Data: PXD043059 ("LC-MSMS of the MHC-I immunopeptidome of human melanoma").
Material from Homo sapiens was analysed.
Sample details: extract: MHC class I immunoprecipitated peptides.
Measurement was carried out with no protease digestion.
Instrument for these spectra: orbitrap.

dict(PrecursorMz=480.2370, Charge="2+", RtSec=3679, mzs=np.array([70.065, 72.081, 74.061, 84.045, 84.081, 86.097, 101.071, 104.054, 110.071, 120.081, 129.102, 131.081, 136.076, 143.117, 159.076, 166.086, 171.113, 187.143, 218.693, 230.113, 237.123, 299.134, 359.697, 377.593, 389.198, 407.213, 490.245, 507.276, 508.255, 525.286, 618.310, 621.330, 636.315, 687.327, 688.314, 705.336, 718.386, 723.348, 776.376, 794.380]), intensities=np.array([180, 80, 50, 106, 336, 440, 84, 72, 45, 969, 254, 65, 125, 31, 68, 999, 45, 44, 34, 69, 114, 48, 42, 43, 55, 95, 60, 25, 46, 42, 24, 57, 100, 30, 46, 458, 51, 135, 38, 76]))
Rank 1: KFMTQSAF [0.99]
Calculated mass: 958.4582 Da; Precursor mass error: +1.3 ppm; Share of listed intensity explained: 71%
Annotation:
imm. T 74.061
imm. Q-NH3 84.045
imm. K-NH3 84.081
imm. Q 101.071
imm. M 104.054
imm. F 120.081
int SA-CO 131.081
int SA 159.076
y1 166.086
int TQ 230.113
y2 237.123
b3-H2O 389.198
b3 407.213
b4-H2O 490.245
b4 508.255
b5-H2O 618.310
b5 636.315
b6-H2O 705.336
b6 723.348
b7-H2O 776.376
b7 794.380